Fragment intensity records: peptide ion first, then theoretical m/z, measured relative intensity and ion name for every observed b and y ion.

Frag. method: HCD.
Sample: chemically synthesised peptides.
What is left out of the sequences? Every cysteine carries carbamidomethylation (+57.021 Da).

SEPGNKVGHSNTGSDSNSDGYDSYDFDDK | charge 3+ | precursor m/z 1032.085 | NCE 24
147.113 <236> "y1"
189.087 <666> "y3^2"
217.082 <791> "b2"
262.140 <589> "y2"
377.167 <232> "y3"
524.235 <496> "y4"
554.263 <149> "b11^2"
604.786 <174> "b12^2"
639.262 <372> "y5"
712.362 <221> "b7"
734.327 <522> "b15^2"
802.325 <183> "y6"
834.864 <394> "b17^2"
878.380 <156> "b18^2"
889.357 <565> "y7"
906.443 <126> "b9"
935.894 <999> "b19^2"
1004.384 <551> "y8"
1045.936 <235> "b21^2"
1094.907 <151> "y20^2"
1103.449 <372> "b22^2"
1146.965 <131> "b23^2"
1163.436 <150> "y21^2"
1167.448 <99> "y9"
1191.947 <308> "y22^2"
1224.469 <720> "y10"
1228.497 <125> "b24^2"
1241.481 <202> "y23^2"
1286.010 <309> "b25^2"
1305.529 <158> "y24^2"
1339.496 <217> "y11"
1417.058 <329> "b27^2"
1426.528 <334> "y12"
1540.571 <116> "y13"
1627.603 <285> "y14"

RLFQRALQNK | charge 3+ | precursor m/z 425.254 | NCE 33
147.113 <258> "y1"
261.156 <147> "y2"
270.192 <145> "b2"
273.163 <20> "b4^2"
351.214 <479> "b5^2"
386.732 <480> "b6^2"
389.214 <36> "y3"
417.261 <174> "b3"
443.275 <800> "b7^2"
502.298 <50> "y4"
502.785 <35> "y8^2"
507.304 <999> "b8^2"
545.319 <129> "b4"
559.327 <34> "y9^2"
564.325 <747> "b9^2"
573.336 <601> "y5"
701.421 <21> "b5"
729.437 <29> "y6"
772.458 <14> "b6"
857.495 <35> "y7"
885.542 <17> "b7"
1004.564 <11> "y8"
1117.648 <10> "y9"

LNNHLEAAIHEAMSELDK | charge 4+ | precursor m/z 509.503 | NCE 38
147.113 <833> "y1"
228.134 <124> "b2"
262.140 <999> "y2"
375.224 <549> "y3"
479.236 <269> "b4"
504.266 <211> "y4"
530.242 <620> "y9^2"
565.279 <335> "y15^3"
586.784 <143> "y10^2"
591.298 <429> "y5"
621.815 <120> "b11^2"
657.333 <37> "b12^2"
657.822 <141> "y12^2"
722.339 <572> "y6"
722.343 <572> "y13^2"
722.854 <71> "b13^2"
766.370 <27> "b14^2"
778.885 <111> "y14^2"
792.400 <31> "b7"
793.376 <700> "y7"
847.414 <111> "y15^2"
863.437 <372> "b8"
922.419 <629> "y8"
976.521 <82> "b9"
1059.478 <310> "y9"

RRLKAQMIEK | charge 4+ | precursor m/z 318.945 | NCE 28
147.113 <774> "y1"
276.155 <630> "y2"
277.698 <261> "b4^2"
313.210 <194> "b2"
313.216 <194> "b5^2"
333.208 <341> "b8^3"
377.246 <999> "b6^2"
389.239 <489> "y3"
442.766 <936> "b7^2"
499.308 <138> "b8^2"
520.280 <172> "y4"

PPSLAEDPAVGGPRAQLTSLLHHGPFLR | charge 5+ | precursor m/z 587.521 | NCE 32
175.119 <52> "y1"
195.113 <7> "b2"
282.145 <20> "b3"
288.203 <8> "y2"
363.706 <118> "y6^2"
395.229 <51> "b4"
432.235 <132> "y7^2"
466.266 <103> "b5"
488.777 <34> "y8^2"
532.324 <47> "y4"
545.319 <19> "y9^2"
588.835 <51> "y10^2"
589.346 <249> "y5"
595.309 <116> "b6"
615.020 <40> "y16^3"
634.027 <122> "y17^3"
639.359 <40> "y11^2"
653.034 <999> "y18^3"
686.057 <507> "y19^3"
695.901 <8> "y12^2"
708.367 <8> "b15^2"
709.736 <166> "y20^3"
710.336 <574> "b7"
726.405 <192> "y6"
742.087 <74> "y21^3"
772.397 <17> "b16^2"
780.429 <15> "y22^3"
863.464 <68> "y7"
878.425 <229> "b9"
976.548 <17> "y8"
1176.664 <4> "y10"

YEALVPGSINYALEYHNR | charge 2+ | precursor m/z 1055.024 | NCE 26
175.119 <16> "y1"
289.162 <10> "y2"
293.113 <57> "b2"
364.150 <297> "b3"
426.221 <25> "y3"
477.234 <422> "b4"
576.303 <365> "b5"
589.284 <72> "y4"
718.327 <45> "y5"
767.376 <729> "y13^2"
816.910 <158> "y14^2"
817.409 <112> "b8"
831.411 <23> "y6"
873.452 <22> "y15^2"
902.448 <25> "y7"
908.971 <51> "y16^2"
1179.554 <71> "y9"
1436.692 <36> "y12"
1533.745 <999> "y13"
1632.813 <25> "y14"